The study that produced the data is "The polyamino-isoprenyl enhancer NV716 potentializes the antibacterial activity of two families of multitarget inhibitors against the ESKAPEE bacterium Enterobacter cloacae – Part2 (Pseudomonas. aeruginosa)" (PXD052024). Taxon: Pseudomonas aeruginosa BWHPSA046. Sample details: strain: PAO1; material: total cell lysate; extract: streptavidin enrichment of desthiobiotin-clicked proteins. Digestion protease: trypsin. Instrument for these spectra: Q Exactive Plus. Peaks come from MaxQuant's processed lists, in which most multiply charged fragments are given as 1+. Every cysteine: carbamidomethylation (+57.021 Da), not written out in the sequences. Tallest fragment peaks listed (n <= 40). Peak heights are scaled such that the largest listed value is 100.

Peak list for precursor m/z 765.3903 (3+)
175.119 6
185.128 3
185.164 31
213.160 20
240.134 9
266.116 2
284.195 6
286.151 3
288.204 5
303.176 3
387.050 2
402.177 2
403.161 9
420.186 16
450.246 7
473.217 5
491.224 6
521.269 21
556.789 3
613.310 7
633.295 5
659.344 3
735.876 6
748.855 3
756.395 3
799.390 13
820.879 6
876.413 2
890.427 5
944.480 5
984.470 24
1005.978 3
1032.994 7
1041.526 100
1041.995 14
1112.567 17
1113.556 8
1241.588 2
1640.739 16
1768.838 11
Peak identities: 175.119 y(1) | 303.176 y(2) | 450.246 y(3) | 613.310 y(4) | 799.390 y(5) | 984.470 y(7) | 1241.588 y(9) | 1640.739 y(13) | 820.879 y(13) 2+ | 1768.838 y(14) | 1005.978 y(16) 2+ | 213.160 b(2) | 284.195 b(3) | 286.151 y(2)-NH3 | 876.413 y(14)-NH3 2+ | 1032.994 y(17)-NH3 2+ | 185.164 a(2) | 185.128 internal AL
Proposed sequence: IVALEKPSSQEQGQWYFQR, confident
Mods: none | Elemental formula: C104H156N28O31 | Calculated mass: 2293.1491 Da | Precursor error: -0.0 ppm | Explained intensity: 41% | Bond coverage: 11 of 18 | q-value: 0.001 | From protein: GDP-polyphosphate phosphotransferase (ppk2, Q9I6Z1) | Residues: 150-168 | Organism: Pseudomonas aeruginosa | Measured neutral mass: 2293.149 Da | Order not fixed by the main ion series: I1-V2, L4-E5, P7-Q10, E11-Q12, G13-Q14